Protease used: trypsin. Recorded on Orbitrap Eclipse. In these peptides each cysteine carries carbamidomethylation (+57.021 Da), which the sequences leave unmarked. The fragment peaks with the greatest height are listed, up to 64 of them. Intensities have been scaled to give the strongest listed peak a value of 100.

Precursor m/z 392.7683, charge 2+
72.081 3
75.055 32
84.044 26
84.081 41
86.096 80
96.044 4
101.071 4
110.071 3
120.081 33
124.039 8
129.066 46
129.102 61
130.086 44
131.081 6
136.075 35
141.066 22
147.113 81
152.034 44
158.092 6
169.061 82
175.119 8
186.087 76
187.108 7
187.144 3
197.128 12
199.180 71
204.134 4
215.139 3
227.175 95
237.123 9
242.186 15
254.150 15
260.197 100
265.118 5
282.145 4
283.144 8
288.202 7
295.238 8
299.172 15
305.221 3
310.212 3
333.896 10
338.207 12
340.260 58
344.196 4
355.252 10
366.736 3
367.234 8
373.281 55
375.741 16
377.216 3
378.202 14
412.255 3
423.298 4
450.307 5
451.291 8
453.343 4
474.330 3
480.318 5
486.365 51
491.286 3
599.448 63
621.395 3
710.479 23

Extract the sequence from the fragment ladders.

Precursor: m/z 392.7683; charge: 2+; neutral mass: 783.522 Da.

In the y series, reading runs from the C-terminus and begins at water plus a proton (19.018):
y1 147.113: +128.095 = K
y2 260.197: +113.084 = L/I
y3 373.281: +113.084 = L/I
y4 486.365: +113.084 = L/I
y5 599.448: +113.083 = L/I
Remaining mass between the last y ion and MH+: 185.08 = a gap (could be A + N, or G + Q, in either order)

Start at 1.007 (a proton) and follow the b series from the N-terminus:
b2 186.087: +185.080 = a gap (could be A + N, or G + Q, in either order)
b3 299.172: +113.085 = L/I
b4 412.255: +113.083 = L/I
Whole peptide (MH+, less water) minus the last b ion: 354.26 = an open gap

Putting the steps together: (185.080 Da)LLLLK. This is not a full sequence. Read L as L or I.

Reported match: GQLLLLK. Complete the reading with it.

GQ weighs 185.080, for the gap of 185.080.
Total: 783.522 Da calculated, 783.522 Da from the precursor.

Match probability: 99%
Matched peaks: {"Q-NH3 immonium": 84.044, "K-NH3 immonium": 84.081, "L/I immonium": 86.096, "Q immonium": 101.071, "y1-H2O": 129.102, "y1-NH3": 130.086, "y1": 147.113, "a2": 158.092, "b2-NH3": 169.061, "b2": 186.087, "int(LL-CO)": 199.180, "int(LL)": 227.175, "y2-H2O": 242.186, "y2": 260.197, "b3-NH3": 282.145, "b3": 299.172, "int(LLL)": 340.260, "y3": 373.281, "b4": 412.255, "int(LLLL)": 453.343, "y4": 486.365, "y5": 599.448, "b6-NH3": 621.395, "y6-NH3": 710.479}